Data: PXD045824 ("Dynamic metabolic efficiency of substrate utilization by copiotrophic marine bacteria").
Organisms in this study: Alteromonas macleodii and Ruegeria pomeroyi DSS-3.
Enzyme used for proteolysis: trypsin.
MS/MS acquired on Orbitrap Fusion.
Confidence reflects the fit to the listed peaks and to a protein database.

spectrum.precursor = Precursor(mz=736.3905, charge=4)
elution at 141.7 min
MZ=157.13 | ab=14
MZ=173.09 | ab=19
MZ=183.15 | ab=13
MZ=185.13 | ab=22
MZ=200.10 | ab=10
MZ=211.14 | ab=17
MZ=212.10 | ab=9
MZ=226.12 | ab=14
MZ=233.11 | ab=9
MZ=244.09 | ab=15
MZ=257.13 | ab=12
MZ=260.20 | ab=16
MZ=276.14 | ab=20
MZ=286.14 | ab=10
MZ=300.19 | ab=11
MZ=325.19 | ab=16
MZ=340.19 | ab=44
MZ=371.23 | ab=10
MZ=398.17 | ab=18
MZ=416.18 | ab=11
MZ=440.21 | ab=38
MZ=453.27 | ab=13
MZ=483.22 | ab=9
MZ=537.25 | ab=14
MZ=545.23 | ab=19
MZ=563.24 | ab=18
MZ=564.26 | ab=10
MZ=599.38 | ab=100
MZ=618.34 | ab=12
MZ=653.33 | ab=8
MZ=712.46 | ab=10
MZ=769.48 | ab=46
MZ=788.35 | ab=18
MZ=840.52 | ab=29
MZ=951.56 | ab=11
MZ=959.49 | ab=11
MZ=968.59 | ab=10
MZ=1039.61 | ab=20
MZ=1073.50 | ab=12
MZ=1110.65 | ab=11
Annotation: 157.13 is int. AL-CO, 173.09 is b2, 183.15 is int. IP-CO, 185.13 is int. AL, 200.10 is int. AQ, 211.14 is int. IP, 226.12 is int. PGA, 244.09 is int. ADG, 257.13 is int. QQ, 260.20 is y2, 276.14 is int. FQ, 286.14 is int. AVD, 300.19 is y5²⁺, 325.19 is int. PGAV, 340.19 is int. PLE, 371.23 is y3-H2O, 398.17 is b5-H2O, 416.18 is b5, 440.21 is int. PGAVD, 453.27 is int. IPLE, 545.23 is b6-H2O, 563.24 is b6, 599.38 is y5, 712.46 is y6, 769.48 is y7, 788.35 is b9, 840.52 is y8, 951.56 is y9-NH3, 968.59 is y9, 1039.61 is y10, 1073.50 is b12, 1110.65 is y11
Peptide: TADGAFPGAVDAAALFQQTAAQAGIPLEIK (prob. 90%)
Modifications: none; Molecular formula: C132H208N34O42; Monoisotopic mass: 2941.5185 Da; Backbone bonds with an ion: 13 of 29; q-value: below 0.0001